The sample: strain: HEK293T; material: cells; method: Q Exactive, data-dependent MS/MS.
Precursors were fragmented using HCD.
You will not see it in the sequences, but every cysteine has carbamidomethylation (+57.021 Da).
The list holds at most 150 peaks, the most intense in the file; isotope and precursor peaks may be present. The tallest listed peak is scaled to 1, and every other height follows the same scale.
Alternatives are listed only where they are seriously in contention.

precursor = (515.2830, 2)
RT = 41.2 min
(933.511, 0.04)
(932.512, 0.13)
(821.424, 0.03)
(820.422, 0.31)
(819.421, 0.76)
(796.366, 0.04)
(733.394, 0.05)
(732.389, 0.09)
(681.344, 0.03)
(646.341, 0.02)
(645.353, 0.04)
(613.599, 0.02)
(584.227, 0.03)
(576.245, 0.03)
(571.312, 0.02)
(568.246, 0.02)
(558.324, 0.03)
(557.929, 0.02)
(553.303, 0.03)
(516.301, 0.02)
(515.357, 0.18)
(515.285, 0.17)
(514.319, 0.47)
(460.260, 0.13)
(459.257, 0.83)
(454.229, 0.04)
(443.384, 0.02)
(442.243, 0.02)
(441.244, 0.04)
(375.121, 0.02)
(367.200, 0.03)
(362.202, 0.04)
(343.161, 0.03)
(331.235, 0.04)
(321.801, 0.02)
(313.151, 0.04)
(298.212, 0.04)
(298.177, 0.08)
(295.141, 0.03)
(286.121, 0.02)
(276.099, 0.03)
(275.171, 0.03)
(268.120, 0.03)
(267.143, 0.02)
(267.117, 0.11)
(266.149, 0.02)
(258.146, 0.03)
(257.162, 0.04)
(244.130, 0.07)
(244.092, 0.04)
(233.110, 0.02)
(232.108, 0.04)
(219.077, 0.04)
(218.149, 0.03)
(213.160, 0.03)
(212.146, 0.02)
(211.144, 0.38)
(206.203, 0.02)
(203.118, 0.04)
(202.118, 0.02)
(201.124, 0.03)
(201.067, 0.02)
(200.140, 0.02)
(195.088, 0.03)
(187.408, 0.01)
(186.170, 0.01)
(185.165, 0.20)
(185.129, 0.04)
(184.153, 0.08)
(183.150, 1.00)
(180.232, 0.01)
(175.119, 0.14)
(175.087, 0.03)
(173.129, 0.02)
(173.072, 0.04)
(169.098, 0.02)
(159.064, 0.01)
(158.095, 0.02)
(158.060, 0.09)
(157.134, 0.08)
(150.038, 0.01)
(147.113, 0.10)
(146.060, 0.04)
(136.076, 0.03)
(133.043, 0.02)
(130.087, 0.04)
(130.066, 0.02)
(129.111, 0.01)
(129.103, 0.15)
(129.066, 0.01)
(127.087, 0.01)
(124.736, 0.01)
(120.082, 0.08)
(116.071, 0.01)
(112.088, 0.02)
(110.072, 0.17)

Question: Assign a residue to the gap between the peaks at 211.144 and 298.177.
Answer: The interval measures 87.033 and matches serine (S), residue mass 87.032.

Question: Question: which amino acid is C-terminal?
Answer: It is lysine (K).

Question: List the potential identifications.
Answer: PLSSSVPSQK (secure, 99%)

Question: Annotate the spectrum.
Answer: y_1-H2O at 129.10, y_1-NH3 at 130.09, y_1 at 147.11, internal LS-CO at 173.13, a_2 at 183.15, a_2 isotope at 184.15, internal LS at 201.12, b_2 at 211.14, b_2 isotope at 212.15, y_2-H2O at 257.16, y_2-NH3 at 258.15, y_2 at 275.17, internal PSQ-H2O at 295.14, b_3 at 298.18, internal PSQ at 313.15, y_3 at 362.20, b_4-H2O at 367.20, y_4-H2O at 441.24, y_4-H2O isotope at 442.24, b_5-H2O at 454.23, y_4 at 459.26, y_4 isotope at 460.26, prec²⁺ at 515.29, b_6-H2O at 553.30, y_5 at 558.32, b_6 at 571.31, y_6 at 645.35, y_7 at 732.39, y_7 isotope at 733.39, y_8 at 819.42, y_8 isotope at 820.42, y_8 2nd isotope at 821.42, y_9 at 932.51, y_9 isotope at 933.51

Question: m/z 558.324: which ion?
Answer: That's y_5 at m/z 558.324, in other words the last 5 residues (VPSQK), charge 1+.

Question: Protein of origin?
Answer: Cellular tumor antigen p53 (TP53, P04637), residues 92 to 101.